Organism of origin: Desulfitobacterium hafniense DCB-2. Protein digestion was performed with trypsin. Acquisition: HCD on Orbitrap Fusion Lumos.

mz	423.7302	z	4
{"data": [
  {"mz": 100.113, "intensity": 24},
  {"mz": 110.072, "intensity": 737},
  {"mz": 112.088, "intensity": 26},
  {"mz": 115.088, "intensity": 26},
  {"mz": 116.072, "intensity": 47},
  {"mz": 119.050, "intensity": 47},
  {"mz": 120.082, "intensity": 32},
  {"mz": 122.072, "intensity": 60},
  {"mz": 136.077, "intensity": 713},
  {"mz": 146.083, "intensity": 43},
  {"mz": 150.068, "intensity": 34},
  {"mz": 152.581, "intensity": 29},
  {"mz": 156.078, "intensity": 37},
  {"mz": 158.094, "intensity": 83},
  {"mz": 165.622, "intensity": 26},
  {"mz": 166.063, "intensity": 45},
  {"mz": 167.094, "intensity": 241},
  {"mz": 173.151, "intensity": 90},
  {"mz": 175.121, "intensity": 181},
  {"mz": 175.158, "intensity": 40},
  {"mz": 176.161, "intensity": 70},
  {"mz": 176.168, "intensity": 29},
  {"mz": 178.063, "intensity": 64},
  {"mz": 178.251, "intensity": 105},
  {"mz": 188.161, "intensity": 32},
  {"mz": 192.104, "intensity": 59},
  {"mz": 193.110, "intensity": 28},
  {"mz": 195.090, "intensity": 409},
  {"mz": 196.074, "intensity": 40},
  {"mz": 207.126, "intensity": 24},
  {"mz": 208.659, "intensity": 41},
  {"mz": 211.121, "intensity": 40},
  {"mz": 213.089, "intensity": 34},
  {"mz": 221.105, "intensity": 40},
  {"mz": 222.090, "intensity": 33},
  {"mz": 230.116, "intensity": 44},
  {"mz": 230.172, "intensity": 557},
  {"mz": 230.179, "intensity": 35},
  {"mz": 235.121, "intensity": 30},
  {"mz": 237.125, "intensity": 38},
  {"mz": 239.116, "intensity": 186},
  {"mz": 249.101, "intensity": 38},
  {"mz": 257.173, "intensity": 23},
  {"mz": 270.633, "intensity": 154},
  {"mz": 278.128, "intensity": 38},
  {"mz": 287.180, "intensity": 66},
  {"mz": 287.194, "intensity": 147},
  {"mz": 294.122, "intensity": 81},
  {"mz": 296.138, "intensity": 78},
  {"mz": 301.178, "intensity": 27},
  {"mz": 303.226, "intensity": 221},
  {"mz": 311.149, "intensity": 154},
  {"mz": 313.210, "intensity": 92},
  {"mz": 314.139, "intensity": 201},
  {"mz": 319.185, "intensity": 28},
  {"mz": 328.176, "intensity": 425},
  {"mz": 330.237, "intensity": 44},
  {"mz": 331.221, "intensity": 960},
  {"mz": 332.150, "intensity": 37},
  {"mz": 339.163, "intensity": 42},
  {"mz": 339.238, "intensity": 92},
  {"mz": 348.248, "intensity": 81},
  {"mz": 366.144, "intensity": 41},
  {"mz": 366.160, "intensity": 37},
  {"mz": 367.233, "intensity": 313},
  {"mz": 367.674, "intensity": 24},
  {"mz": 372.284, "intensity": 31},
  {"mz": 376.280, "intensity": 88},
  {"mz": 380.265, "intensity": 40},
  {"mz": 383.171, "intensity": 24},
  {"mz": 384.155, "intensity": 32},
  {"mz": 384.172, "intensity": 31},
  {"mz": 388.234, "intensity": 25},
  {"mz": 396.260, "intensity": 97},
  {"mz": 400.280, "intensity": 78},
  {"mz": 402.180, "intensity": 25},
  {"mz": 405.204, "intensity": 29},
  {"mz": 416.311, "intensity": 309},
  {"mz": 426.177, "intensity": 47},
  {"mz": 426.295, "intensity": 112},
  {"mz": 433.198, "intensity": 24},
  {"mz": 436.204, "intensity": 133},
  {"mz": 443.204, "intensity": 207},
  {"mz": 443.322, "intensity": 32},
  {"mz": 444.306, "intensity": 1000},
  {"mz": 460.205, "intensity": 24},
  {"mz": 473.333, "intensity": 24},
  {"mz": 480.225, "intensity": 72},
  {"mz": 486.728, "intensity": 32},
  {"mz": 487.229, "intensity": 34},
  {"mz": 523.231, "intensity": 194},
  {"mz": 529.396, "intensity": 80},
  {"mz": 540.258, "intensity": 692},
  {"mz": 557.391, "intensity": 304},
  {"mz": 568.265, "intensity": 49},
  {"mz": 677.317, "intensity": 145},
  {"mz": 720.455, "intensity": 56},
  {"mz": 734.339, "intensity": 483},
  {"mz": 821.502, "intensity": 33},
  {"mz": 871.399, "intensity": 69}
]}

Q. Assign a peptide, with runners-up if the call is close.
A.
#1 [TMT6plex]-TIIYTHGHPDH[Oxidation]R	very likely

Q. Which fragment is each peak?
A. 110.07 is imm H, 112.09 is imm R-NH3, 136.08 is imm Y, 156.08 is y2-NH3++, 158.09 is y1-NH3, 167.09 is int HG-CO, 175.12 is y1, 195.09 is int HG, 207.13 is int HP-CO, 211.12 is int TH-CO, 213.09 is int PD, 221.11 is int TH-H2O, 230.17 is cleaved tag, 235.12 is int HP, 239.12 is int TH, 270.63 is y4++, 278.13 is int THG-H2O, 296.14 is int THG, 303.23 is a1, 311.15 is y2-NH3, 328.18 is y2, 331.22 is b1, 332.15 is int HGH, 339.16 is y5++, 366.14 is int PDH[Oxidation], 367.67 is y6++, 384.17 is int YTH-H2O, 402.18 is int YTH, 416.31 is a2, 426.18 is y3-NH3, 426.30 is b2-H2O, 433.20 is int THGH, 436.20 is y7++, 443.20 is y3, 444.31 is b2, 486.73 is y8++, 487.23 is y8++ isotope, 523.23 is y4-NH3, 529.40 is a3, 540.26 is y4, 557.39 is b3, 568.27 is y9++, 677.32 is y5, 720.46 is b4, 734.34 is y6, 821.50 is b5, 871.40 is y7